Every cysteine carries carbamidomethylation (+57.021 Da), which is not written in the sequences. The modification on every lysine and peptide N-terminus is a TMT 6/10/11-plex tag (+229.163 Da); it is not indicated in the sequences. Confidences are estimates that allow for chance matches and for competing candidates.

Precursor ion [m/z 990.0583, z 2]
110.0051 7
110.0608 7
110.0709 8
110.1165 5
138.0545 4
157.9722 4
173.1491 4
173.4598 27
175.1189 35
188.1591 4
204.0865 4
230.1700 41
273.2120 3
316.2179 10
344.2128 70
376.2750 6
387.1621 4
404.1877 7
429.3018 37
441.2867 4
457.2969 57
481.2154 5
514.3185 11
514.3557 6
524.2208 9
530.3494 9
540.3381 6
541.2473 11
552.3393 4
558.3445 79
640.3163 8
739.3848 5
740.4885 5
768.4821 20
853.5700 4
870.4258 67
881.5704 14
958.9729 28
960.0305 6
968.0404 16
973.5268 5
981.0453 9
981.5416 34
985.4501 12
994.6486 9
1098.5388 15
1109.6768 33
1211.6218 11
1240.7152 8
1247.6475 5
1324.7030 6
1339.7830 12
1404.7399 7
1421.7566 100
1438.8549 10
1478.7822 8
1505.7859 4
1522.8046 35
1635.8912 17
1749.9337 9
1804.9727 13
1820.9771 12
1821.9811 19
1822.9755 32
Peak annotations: {"110.0709": "imm. H", "175.1189": "y1", "230.1700": "intact tag", "316.2179": "a1", "344.2128": "b1", "387.1621": "y3-NH3", "404.1877": "y3", "429.3018": "a2", "457.2969": "b2", "524.2208": "y4-NH3", "530.3494": "a3", "540.3381": "b3-H2O", "541.2473": "y4", "552.3393": "int. PLLLD", "558.3445": "b3", "640.3163": "y5", "739.3848": "y6", "740.4885": "a5", "768.4821": "b5", "853.5700": "a6", "870.4258": "y7", "881.5704": "b6", "981.0453": "prec-H2O^2", "981.5416": "prec-NH3^2", "985.4501": "y8", "994.6486": "b7", "1098.5388": "y9", "1109.6768": "b8", "1211.6218": "y10", "1240.7152": "b9", "1324.7030": "y11", "1339.7830": "b10", "1404.7399": "y12-NH3", "1421.7566": "y12", "1438.8549": "b11", "1505.7859": "y13-NH3", "1522.8046": "y13", "1635.8912": "y14", "1804.9727": "b14"}
Best candidate: NITPLLLDMVVHNDR (fairly confident, 90%)
Formula: C84[13C]4H148N23[15N]O25S; Error: +7.5 ppm; Bonds covered: 13 of 14; Precursor neutral mass: 1978.102 Da; Order taken from the database: N13-D14

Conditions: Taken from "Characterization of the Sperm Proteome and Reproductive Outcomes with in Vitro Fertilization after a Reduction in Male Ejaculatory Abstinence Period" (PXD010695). The sample comes from Homo sapiens. The enzyme used for digestion was trypsin. Note that the data were acquired on Orbitrap Fusion with HCD fragmentation.